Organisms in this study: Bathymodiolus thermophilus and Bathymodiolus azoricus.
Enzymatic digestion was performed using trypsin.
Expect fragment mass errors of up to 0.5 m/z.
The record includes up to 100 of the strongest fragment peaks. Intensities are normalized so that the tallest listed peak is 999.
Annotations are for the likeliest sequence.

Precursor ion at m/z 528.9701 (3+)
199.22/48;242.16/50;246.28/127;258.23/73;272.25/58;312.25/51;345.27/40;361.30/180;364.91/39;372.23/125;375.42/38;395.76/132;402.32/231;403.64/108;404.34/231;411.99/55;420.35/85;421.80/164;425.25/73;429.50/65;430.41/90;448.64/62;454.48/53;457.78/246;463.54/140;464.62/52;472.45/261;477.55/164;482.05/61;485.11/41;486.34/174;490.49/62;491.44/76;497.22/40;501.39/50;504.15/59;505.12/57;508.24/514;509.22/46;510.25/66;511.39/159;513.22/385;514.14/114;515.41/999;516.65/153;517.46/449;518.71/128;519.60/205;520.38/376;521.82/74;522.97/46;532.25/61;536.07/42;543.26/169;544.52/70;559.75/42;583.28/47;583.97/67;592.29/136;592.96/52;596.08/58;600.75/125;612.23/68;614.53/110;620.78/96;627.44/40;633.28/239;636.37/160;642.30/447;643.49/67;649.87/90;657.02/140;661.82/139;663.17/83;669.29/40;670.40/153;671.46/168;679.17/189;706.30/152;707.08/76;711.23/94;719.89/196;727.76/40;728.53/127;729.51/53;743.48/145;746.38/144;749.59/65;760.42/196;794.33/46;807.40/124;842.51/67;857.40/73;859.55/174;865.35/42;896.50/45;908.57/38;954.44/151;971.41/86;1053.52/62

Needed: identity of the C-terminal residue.
Lysine [K].

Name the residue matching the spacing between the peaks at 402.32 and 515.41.
The spacing of 113.09 matches leucine or isoleucine (L/I), whose residue mass is 113.08.

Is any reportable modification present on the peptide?
Modifications to report: none.

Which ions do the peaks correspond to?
{"y2+": 246.28, "y5++": 258.23, "y3+": 345.27, "y8++": 364.91, "b7++": 372.23, "y4+": 402.32, "b8-H2O++": 420.35, "y9++": 421.80, "b9++": 457.78, "y10++": 472.45, "b10++": 486.34, "y5+": 515.41, "y11++": 521.82, "b5+": 543.26, "b12++": 592.29, "y6+": 614.53, "b13++": 620.78, "b6+": 642.30, "b6+ 13C": 643.49, "b14++": 670.40, "y7+": 671.46, "b15++ or y15-H2O++": 719.89, "y8+": 728.53, "y8+ 13C": 729.51, "b7+": 743.48, "y9+": 842.51, "b8+": 857.40, "b9-H2O+": 896.50, "b10+": 971.41}

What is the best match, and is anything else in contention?
KGDEIVTNGGVIGVVK [confident]

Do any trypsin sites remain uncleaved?
1 in total, after K1.

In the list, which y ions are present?
y2, y3, y4, y5, y6, y7, y8, y9, y10 and y11.